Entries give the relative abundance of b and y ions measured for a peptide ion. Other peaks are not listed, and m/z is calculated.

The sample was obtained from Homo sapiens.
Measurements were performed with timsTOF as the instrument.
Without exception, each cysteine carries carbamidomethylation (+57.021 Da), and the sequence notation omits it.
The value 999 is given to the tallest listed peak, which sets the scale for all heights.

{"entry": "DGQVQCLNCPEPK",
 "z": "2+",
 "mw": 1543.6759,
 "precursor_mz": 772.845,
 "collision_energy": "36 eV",
 "productMz": [244.17,301.11,400.18,470.26,528.24,630.29,688.27,744.33,801.36,857.42,1017.45,1075.43,1145.51,1244.58,1301.52],
 "intensity": [622,794,661,774,999,582,291,582,238,483,562,357,311,622,622],
 "annotation": ["y2","b3","b4","y4","b5","y5","b6","y6","b7","y7","y8","b9","y9","y10","b11"]}

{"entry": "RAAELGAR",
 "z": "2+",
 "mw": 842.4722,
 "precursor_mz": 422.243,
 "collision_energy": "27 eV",
 "productMz": [416.26,428.23,541.31,545.30,598.33,616.34,669.37,687.38],
 "intensity": [723,574,873,861,930,712,861,999],
 "annotation": ["y4","b4","b5","y5","b6","y6","b7","y7"]}

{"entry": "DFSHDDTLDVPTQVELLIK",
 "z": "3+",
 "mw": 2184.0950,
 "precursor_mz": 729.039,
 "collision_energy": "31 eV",
 "productMz": [409.65,466.19,472.29,486.36,520.82,523.71,570.36,573.24,615.41,621.77,714.48,717.25,736.32,785.85,818.30,842.53,906.92,931.38,943.58,963.46,1040.64,1046.41,1145.47,1254.73],
 "intensity": [288,313,196,189,999,265,270,224,166,229,214,143,273,89,214,278,262,242,196,176,518,466,224,110],
 "annotation": ["b7++","b8++","y8++","y4","y9++","b9++","y10++","b10++","y5","b11++","y6","b6","b13++","b14++","b7","y7","b16++","b8","y8","b17++","y9","b9","b10","y11"]}

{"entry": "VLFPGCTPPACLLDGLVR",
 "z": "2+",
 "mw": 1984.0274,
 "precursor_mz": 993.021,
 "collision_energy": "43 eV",
 "productMz": [213.16,274.19,360.23,444.29,457.28,559.32,672.40,674.33,775.38,785.49,872.43,945.52,1016.56,1040.52,1113.61,1210.66,1311.71,1313.64,1625.81],
 "intensity": [999,607,316,480,632,550,360,619,461,619,221,360,190,202,430,512,228,247,474],
 "annotation": ["b2","y2","b3","y4","b4","y5","y6","b6","b7","y7","b8","y8","y9","b10","y10","y11","y12","b12","y15"]}